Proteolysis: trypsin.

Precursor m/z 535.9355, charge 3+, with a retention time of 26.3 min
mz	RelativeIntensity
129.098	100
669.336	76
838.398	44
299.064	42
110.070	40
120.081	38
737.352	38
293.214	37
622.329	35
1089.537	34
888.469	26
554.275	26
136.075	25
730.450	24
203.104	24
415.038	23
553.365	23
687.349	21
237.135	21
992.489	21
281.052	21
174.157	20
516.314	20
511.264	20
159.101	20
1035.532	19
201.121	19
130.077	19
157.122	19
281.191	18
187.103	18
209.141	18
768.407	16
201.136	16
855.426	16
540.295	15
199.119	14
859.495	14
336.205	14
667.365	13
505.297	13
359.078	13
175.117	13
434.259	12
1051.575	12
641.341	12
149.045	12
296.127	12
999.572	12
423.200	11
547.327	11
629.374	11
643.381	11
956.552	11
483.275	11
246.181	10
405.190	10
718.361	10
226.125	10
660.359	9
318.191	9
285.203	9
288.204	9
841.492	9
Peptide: HVVFGEVTDGMSTVK (0.99)
Modifications: none
Elemental formula: C70H112N18O23S
Calculated monoisotopic mass: 1604.7868 Da
Precursor mass error: -1.4 ppm
Bonds covered: 10 of 14
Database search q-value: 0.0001
Observed mass: 1604.785 Da
Peak labels:
mz,ion
110.070,imm(H)
120.081,imm(F)
209.141,a2
237.135,b2
246.181,y2
318.191,b3-H2O
336.205,b3
434.259,y4
483.275,b4
540.295,b5
622.329,y6
641.341,a6
669.336,b6
737.352,y7
768.407,b7
838.398,y8